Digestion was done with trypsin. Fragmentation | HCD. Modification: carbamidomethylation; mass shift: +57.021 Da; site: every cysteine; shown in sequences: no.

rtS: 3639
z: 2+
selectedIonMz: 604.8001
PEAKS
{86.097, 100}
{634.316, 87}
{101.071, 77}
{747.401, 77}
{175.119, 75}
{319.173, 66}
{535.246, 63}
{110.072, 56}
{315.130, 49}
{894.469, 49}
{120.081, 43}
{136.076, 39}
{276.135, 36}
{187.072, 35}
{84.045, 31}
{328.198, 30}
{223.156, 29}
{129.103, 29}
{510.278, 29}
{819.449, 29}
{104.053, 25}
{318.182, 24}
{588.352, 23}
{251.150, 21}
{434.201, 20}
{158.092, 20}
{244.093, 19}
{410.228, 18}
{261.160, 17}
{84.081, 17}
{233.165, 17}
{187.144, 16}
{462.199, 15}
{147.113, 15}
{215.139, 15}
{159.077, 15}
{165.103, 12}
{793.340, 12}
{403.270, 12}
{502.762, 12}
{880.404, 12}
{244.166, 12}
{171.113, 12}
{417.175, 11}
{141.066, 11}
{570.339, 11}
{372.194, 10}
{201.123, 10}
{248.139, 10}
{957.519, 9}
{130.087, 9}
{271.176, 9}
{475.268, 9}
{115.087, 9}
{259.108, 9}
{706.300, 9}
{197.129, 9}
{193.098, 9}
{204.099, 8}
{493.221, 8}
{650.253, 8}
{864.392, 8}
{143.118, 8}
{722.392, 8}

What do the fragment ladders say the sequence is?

Neutral mass 1207.586 Da (precursor m/z 604.8001, 2+).

Reading from the C-terminal end, the y series starts at water plus a proton (19.018):
y1 175.119: +156.101 = R
y3 319.173: +144.054 = a gap (could be G + S, in either order)
y4 434.201: +115.028 = D
y5 535.246: +101.045 = T
y6 634.316: +99.070 = V
y7 747.401: +113.085 = L/I
y8 894.469: +147.068 = F
Intact peptide (MH+) less the final y ion: 314.12 = a gap (could be Q + W, in either order)

Reading from the N-terminal end, the b series starts at a proton (1.007):
b ion 187.072: +186.065 = a gap (could be W, or A + D, or E + G, in either order)
b ion 315.130: +128.058 = Q
b ion 462.199: +147.069 = F

Reading, N- to C-terminus: [186.065]QFLVTD[144.054]R (unresolved stretches are given as masses). Mass does not tell L from I, so L stands for either.

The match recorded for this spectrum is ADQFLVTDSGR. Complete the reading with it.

The gap of 186.065 is AD, calculated 186.064.
The gap of 144.054 is SG, calculated 144.053.
Peptide mass: 1207.583 Da (calculated).

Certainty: 99%
Peaks accounted for: immonium Q-NH3 = 84.045, immonium L/I = 86.097, immonium Q = 101.071, immonium F = 120.081, y1-NH3 = 158.092, a2 = 159.077, y1 = 175.119, b2 = 187.072, internal VT = 201.123, internal FL-CO = 233.165, internal DQ = 244.093, internal QF-CO = 248.139, internal FL = 261.160, internal QF = 276.135, b3 = 315.130, y3 = 319.173, y4-NH3 = 417.175, y4 = 434.201, b4 = 462.199, y9-H2O^2 = 502.762, y5 = 535.246, y6 = 634.316, y7 = 747.401, y8 = 894.469